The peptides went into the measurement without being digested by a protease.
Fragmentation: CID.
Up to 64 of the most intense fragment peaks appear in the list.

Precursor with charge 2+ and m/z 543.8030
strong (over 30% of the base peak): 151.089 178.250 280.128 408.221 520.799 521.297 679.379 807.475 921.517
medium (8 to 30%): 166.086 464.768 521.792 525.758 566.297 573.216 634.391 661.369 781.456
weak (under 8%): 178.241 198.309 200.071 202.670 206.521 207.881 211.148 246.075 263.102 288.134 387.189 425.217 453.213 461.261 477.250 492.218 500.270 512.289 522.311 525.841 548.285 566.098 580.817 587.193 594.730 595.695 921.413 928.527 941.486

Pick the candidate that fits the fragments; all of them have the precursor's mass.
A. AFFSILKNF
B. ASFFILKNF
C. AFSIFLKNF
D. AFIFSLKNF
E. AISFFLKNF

Option B: ASFFILKNF.

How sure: 99%
Explained peaks:
- y1, 166.086
- y2, 280.128
- y3, 408.221
- y5, 634.391
- y6, 781.456
- y7, 928.527
- y7(2+), 464.768
- b4, 453.213
- b5, 566.297
- b6, 679.379
- b7, 807.475
- b8, 921.517
- b8(2+), 461.261
- y2-17, 263.102
- b3-18, 288.134
- b5-18, 548.285
- b6-18, 661.369
- a4, 425.217